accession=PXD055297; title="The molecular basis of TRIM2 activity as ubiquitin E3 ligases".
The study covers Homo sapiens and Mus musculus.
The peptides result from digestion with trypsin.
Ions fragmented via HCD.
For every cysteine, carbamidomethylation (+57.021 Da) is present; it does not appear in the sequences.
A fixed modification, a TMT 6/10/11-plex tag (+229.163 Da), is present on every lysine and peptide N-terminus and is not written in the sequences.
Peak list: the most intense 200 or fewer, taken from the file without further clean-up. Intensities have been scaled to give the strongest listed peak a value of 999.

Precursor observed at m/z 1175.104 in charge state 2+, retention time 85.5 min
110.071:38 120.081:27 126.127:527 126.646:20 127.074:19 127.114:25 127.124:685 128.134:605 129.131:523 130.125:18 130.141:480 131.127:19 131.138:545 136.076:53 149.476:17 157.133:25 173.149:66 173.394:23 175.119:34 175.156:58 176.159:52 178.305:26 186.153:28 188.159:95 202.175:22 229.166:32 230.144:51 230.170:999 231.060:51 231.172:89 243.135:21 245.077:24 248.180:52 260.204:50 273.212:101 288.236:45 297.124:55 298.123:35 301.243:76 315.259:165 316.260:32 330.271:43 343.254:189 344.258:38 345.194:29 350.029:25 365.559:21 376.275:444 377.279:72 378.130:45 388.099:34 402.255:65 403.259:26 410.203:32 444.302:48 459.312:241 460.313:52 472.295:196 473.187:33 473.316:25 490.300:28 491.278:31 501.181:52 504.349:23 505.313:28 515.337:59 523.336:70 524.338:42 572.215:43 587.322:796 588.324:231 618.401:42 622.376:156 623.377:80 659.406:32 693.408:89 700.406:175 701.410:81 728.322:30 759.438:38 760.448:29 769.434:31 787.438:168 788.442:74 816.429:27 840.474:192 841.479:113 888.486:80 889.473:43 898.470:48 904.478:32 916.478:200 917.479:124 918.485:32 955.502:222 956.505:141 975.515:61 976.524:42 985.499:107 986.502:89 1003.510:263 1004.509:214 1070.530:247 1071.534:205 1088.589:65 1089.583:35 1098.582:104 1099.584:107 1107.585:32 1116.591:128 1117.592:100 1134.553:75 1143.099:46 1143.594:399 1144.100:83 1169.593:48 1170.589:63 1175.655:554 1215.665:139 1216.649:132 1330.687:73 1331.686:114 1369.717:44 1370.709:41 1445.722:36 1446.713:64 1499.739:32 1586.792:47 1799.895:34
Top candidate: LEDLSESIVN(+0.98)DFAYM(+15.99)K
Certainty: 95%
Not ruled out: none
Modifications: deamidation on N10 and oxidation on M15
Chemical formula: C99[13C]8H167N19[15N]2O35S
Monoisotopic mass: 2348.1863 Da
Cleavages seen: 12 of 15
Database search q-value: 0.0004
Residues the ladder does not order: F12-M15
Peak identities: intact tag 230.170, b3 587.322, reporter 127.124, reporter 128.134, reporter 131.138, reporter 126.127, reporter 129.131, reporter 130.141, y1 376.275, b7 1003.510, y7-CH4SO 1070.530, y2-CH4SO 459.312, b3 isotope 588.324, y6-CH4SO 955.502, b7 isotope 1004.509, y7-CH4SO isotope 1071.534, b6 916.478, b2 472.295, y5-CH4SO 840.474, b1 343.254, b4 700.406, b5 787.438, a1 315.259, y3-CH4SO 622.376, y6-CH4SO isotope 956.505, b9 1215.665, b8 1116.591, b6 isotope 917.479, b10 isotope 1331.686, y5-CH4SO isotope 841.479, b7-H2O 985.499, b8-H2O isotope 1099.584, b8-H2O 1098.582, b8 isotope 1117.592, b7-H2O isotope 986.502, intact tag isotope 231.172, y4-CH4SO 693.408, b4 isotope 701.410, a6 888.486, y3-CH4SO isotope 623.377, b5 isotope 788.442, b10 1330.687, y1 isotope 377.279, y8-CH4SO isotope 1170.589, a7 975.515, imm Y 136.076, y2-CH4SO isotope 460.313, b6-H2O 898.470, a2 444.302, y8-CH4SO 1169.593, prec-CH4SO²⁺ 1143.099, internal N(+0.98)DF 378.130, y10-CH4SO 1369.717, a7 isotope 976.524, y10-CH4SO isotope 1370.709, b1 isotope 344.258, a5 759.438, b11 1445.722, a1 isotope 316.260, b6 2nd isotope 918.485, y5 904.478, b5-H2O 769.434, a5 isotope 760.448, imm F 120.081